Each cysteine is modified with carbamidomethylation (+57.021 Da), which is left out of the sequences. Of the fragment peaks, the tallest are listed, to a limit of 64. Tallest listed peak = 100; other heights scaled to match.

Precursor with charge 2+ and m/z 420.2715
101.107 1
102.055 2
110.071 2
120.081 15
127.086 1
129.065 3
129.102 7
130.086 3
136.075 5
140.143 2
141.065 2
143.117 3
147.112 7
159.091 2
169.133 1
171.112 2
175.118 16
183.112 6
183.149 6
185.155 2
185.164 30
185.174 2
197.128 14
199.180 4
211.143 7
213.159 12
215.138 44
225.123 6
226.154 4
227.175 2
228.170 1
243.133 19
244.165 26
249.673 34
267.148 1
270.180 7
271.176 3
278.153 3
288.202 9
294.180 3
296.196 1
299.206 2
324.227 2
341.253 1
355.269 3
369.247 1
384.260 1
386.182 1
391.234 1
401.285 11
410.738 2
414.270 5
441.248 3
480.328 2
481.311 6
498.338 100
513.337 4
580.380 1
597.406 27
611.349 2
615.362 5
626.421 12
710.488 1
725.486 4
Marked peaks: 102.06 = a1, 169.13 = VP-CO internal, 175.12 = y1, 183.15 = PL-CO internal, 197.13 = VP internal, 199.18 = LL-CO internal, 211.14 = PL internal, 215.14 = a2, 225.12 = b2-H2O, 227.18 = LL internal, 243.13 = b2, 249.67 = y4^2, 271.18 = y2-NH3, 288.20 = y2, 299.21 = y5^2, 324.23 = PLL internal, 384.26 = y3-NH3, 401.29 = y3, 480.33 = y4-H2O, 481.31 = y4-NH3, 498.34 = y4, 580.38 = y5-NH3, 597.41 = y5, 710.49 = y6
Call: EIVPLLR, 99%
PTMs: none | Formula: C39H70N10O10 | Calculated mass: 838.5276 Da | Error: +1.0 ppm | Matched intensity: 62% | From protein: Uncharacterized protein LOC116290940 isoform X2 (LOC116290940, A0A6P8HMQ2) | Observed mass: 838.528 Da
Apparently also in the isolation window: IVLVGLPK/2 at m/z 419.79, with 147.11 = y1, 213.16 = b2, 244.17 = y2, 414.27 = y4, 513.34 = y5, 626.42 = y6, 725.49 = y7

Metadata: Sample organism: Actinia fragacea. Recorded for this sample: material: nematocysts; extract: SDT buffer protein extract, trypsin digest. The enzyme used for digestion was trypsin. Acquisition instrument: Q Exactive HF.